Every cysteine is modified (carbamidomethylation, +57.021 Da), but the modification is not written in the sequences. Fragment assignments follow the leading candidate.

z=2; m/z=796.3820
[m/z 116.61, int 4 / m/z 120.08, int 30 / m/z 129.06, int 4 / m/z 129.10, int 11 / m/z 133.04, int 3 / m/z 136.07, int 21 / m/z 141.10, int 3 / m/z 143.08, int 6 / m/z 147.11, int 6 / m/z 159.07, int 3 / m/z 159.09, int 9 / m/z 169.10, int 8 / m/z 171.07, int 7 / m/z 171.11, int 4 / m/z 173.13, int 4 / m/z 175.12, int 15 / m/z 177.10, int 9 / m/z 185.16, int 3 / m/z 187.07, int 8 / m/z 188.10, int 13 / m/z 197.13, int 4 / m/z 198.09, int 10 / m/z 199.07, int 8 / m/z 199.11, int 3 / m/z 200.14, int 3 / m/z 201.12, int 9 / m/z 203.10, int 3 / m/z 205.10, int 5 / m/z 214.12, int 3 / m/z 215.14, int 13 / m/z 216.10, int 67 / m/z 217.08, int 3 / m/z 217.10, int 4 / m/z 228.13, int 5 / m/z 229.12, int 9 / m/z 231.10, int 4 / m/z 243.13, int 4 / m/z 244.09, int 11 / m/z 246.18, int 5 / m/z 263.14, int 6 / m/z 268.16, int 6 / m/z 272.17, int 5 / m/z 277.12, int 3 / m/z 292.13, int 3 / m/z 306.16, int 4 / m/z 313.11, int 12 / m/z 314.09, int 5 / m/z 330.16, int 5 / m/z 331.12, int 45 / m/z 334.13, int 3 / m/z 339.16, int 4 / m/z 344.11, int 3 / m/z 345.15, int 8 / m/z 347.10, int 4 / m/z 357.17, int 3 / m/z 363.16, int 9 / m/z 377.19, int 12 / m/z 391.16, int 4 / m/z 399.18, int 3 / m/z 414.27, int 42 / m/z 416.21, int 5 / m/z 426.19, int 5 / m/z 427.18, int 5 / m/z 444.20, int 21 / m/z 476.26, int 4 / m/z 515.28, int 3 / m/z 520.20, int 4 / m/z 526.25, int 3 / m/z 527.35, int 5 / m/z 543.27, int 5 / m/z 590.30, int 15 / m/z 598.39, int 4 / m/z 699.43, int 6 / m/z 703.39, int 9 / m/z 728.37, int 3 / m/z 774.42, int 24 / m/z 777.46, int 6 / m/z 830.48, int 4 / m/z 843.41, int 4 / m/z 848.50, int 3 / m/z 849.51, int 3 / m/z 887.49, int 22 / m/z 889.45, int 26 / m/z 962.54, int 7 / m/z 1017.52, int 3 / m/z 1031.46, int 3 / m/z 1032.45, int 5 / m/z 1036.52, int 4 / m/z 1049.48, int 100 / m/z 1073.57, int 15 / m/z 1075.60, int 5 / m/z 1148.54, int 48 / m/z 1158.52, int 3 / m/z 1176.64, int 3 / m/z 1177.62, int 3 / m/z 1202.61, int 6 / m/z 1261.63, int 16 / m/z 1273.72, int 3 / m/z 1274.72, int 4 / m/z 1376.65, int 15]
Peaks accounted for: 175.12 (y1 +R); 306.16 (y2 +M); 377.19 (y3 +A); 476.26 (y4 +V); 590.30 (y5 +N); 703.39 (y6 +I); 774.42 (y7 +A); 889.45 (y8 +D); 1049.48 (y9 +C); 1148.54 (y10 +V); 1261.63 (y11 +L); 1376.65 (y12 +D); 216.10 (b2 +NT); 331.12 (b3 +D); 444.20 (b4 +L); 543.27 (b5 +V); 1031.46 (y9-H2O); 1032.45 (y9-NH3); 198.09 (b2-H2O); 199.07 (b2-NH3); 313.11 (b3-H2O); 426.19 (b4-H2O); 427.18 (b4-NH3); 526.25 (b5-NH3); 188.10 (a2); 416.21 (a4); 515.28 (a5); 159.07 (int(DA-CO)); 171.11 (int(VA)); 187.07 (int(DA)); 200.14 (int(IN-CO)); 201.12 (int(DL-CO)); 214.12 (int(NV)); 217.08 (int(TD)); 228.13 (int(IN)); 229.12 (int(DL)); 330.16 (int(TDL)); 347.10 (int(CDA)); 133.04 (immonium C(cam))
Proposed peptide: NTDLVCDAINVAMR [99%]
Elemental formula: C64H110N20O23S2
Theoretical neutral mass: 1590.7494 Da
Peptide ends: one end was not made by the enzyme
Order taken from the database: N1-T2

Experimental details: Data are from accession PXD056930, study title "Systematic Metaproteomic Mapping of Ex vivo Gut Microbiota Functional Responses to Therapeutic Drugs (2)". Sample details: organism: human gut metagenome; material: feces (ex vivo cultured gut microbiota). The proteins were cleaved with trypsin. Acquired on Orbitrap Exploris 480 with HCD.